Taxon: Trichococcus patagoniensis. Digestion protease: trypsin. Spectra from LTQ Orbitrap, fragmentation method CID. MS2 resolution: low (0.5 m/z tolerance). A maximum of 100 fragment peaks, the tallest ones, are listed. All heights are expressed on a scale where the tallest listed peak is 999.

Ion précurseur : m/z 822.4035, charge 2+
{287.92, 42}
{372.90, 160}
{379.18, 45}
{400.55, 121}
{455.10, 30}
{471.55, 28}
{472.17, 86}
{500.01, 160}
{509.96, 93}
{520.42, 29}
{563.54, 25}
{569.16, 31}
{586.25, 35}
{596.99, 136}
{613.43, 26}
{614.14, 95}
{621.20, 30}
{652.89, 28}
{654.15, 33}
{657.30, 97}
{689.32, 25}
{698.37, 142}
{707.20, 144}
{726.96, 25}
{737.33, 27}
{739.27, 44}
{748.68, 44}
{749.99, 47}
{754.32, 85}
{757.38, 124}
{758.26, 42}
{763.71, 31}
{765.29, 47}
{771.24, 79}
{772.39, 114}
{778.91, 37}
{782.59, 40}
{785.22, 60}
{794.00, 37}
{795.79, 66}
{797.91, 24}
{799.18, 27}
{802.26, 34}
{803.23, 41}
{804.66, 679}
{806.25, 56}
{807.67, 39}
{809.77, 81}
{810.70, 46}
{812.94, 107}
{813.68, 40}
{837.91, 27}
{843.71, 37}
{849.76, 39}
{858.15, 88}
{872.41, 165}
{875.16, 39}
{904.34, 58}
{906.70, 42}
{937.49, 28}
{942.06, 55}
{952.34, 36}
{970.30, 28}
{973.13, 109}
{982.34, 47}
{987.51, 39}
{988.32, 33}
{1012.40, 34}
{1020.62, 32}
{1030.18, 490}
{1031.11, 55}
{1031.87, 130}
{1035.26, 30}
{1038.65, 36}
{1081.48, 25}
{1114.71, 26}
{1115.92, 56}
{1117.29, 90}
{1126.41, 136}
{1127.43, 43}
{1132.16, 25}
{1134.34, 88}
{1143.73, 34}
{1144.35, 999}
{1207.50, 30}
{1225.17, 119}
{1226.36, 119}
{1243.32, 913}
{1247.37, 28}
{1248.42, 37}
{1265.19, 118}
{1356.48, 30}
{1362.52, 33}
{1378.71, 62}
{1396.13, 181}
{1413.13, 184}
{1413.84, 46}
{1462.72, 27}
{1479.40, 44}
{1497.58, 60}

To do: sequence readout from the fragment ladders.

The precursor, m/z 822.4035 with charge state 2+, has neutral mass 1642.792 Da.

From the C-terminus, the y series, with water plus one proton (19.018) as its origin:
y ion 509.96: +490.94 = residues left unassigned
y ion 657.30: +147.34 = F
y ion 771.24: +113.94 = N
y ion 973.13: +201.89 = tentatively A + M, or D + S, or T + T, order unknown
y ion 1030.18: +57.05 = G
y ion 1144.35: +114.17 = N
y ion 1243.32: +98.97 = V
y ion 1356.48: +113.16 = L/I
Step from the final y ion to the whole peptide (MH+): 287.32 = tentatively M + R, or T + W, order unknown

b series | from N-terminus | start H+ (1.007):
b ion 287.92: +286.91 = tentatively M + R, or T + W, order unknown
b ion 500.01: +212.09 = tentatively D + P, or L/I + V, order unknown
b ion 614.14: +114.13 = N
b ion 1134.34: +520.20 = residues left unassigned
b ion 1265.19: +130.85 = M
b ion 1497.58: +232.39 = tentatively M + T, order unknown
Between the last b ion and the whole peptide (MH+ - H2O): 128.21 = K/Q

These steps get as far as [286.91]LVNG[201.89]NFM[232.39](K/Q), leaving the gaps open. L = Leu or Ile.

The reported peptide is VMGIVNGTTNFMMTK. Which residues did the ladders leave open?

VMG weighs 287.130, for the gap of 286.91.
TT weighs 202.095, for the gap of 201.89.
MT weighs 232.088, for the gap of 232.39.
Peptide mass: 1642.788 Da (calculated).

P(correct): 99%
Identified fragments: 287.92 [b3]; 372.90 [a4]; 472.17 [a5]; 500.01 [b5]; 509.96 [y4]; 596.99 [b6-NH3]; 614.14 [b6]; 654.15 [b7-NH3]; 657.30 [y5]; 707.20 [y13++]; 754.32 [b8-H2O or y6-NH3]; 771.24 [y6]; 772.39 [b8 or y14++]; 812.94 [p-H2O++]; 970.30 [b10-NH3]; 973.13 [y8]; 1030.18 [y9]; 1031.11 [y9 iso1]; 1117.29 [b11-NH3]; 1126.41 [y10-H2O]; 1127.43 [y10-H2O iso1]; 1134.34 [b11]; 1144.35 [y10]; 1243.32 [y11]; 1247.37 [b12-H2O]; 1248.42 [b12-NH3]; 1265.19 [b12]; 1356.48 [y12]; 1479.40 [b14-H2O]; 1497.58 [b14]